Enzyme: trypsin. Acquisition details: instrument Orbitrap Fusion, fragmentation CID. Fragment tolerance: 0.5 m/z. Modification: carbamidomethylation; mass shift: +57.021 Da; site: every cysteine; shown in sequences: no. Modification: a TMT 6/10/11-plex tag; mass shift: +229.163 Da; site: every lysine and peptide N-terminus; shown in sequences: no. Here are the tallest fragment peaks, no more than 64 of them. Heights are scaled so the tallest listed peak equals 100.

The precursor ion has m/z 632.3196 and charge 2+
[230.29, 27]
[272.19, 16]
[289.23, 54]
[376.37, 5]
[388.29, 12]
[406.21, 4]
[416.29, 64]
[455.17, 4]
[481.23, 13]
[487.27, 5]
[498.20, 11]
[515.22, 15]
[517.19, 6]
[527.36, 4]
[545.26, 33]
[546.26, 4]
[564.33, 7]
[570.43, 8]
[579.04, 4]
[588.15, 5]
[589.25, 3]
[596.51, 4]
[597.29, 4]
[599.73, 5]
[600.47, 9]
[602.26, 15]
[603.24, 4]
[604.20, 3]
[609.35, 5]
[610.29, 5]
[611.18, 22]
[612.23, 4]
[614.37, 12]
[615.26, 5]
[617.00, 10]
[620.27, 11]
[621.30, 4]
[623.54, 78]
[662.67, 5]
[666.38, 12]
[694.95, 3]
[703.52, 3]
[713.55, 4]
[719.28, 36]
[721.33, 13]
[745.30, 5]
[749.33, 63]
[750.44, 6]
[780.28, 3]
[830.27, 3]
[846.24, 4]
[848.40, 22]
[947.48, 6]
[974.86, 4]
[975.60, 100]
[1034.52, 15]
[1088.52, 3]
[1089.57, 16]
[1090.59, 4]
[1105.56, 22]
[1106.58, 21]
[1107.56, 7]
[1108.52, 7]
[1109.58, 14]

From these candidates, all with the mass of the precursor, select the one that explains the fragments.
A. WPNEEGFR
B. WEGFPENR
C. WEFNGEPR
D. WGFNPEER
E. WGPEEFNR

Best fit: B

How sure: 99%
Labelled peaks:
272.19 y2-17
289.23 y2
388.29 a1
416.29 b1
498.20 y4-17
515.22 y4
517.19 a2
527.36 b2-18
545.26 b2
546.26 b2 13C
602.26 b3
603.24 b3 13C
623.54 precursor-18(2+)
719.28 y6
749.33 b4
750.44 b4 13C
830.27 y7-18
848.40 y7
947.48 a6
975.60 b6
1089.57 b7
1090.59 b7 13C